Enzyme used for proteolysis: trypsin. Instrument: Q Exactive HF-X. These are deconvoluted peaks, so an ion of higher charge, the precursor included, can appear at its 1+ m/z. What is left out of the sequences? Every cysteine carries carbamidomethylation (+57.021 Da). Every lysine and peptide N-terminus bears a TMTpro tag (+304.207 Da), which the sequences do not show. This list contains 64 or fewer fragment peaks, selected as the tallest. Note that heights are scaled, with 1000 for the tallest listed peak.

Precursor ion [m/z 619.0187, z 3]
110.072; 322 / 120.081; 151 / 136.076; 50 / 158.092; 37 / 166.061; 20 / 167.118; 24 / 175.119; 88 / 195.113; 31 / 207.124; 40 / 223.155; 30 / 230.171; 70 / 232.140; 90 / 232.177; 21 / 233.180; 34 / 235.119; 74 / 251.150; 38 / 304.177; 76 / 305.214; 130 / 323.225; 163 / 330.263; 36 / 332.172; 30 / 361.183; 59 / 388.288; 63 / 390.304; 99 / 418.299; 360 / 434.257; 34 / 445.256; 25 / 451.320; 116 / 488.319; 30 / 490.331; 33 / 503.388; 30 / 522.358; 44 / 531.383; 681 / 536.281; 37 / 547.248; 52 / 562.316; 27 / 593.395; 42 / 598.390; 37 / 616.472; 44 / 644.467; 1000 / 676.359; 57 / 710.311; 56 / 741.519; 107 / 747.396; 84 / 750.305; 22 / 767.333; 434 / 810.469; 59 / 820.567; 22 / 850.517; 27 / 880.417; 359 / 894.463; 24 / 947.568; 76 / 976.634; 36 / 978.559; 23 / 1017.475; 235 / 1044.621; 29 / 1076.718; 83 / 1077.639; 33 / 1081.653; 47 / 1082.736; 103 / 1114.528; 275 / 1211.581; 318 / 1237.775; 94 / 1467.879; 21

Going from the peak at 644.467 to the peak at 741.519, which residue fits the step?
It works out to 97.052, which fits proline (P) (residue mass 97.053).

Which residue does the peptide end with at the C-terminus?
Arginine (R).

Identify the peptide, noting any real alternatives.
{"IIIPPHLGYGEEGR": "confident"}

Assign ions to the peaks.
175.119 (y(1)), 232.140 (y(2)), 361.183 (y(3)), 547.248 (y(5)), 710.311 (y(6)), 767.333 (y(7)), 880.417 (y(8)), 1017.475 (y(9)), 1114.528 (y(10)), 1211.581 (y(11)), 418.299 (b(1)), 531.383 (b(2)), 644.467 (b(3)), 741.519 (b(4)), 488.319 (b(6) 2+), 158.092 (y(1)-NH3), 750.305 (y(7)-NH3), 820.567 (b(5)-H2O), 390.304 (a(1)), 503.388 (a(2)), 616.472 (a(3)), 167.118 (int. PP-CO), 195.113 (int. PP), 207.124 (int. PH-CO), 223.155 (int. HL-CO), 235.119 (int. PH), 251.150 (int. HL), 332.172 (int. PPH), 445.256 (int. IPPH), 110.072 (H immonium), 136.076 (Y immonium), 305.214 (cleaved tag)

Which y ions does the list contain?
y1, y2, y3, y5, y6, y7, y8, y9, y10 and y11.

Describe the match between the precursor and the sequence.
The m/z should be 619.0181 in theory, so the error is +1.0 ppm.

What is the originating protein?
peptidylprolyl isomerase (FKBP9, A0A9F2QZL5), residues 345 to 358.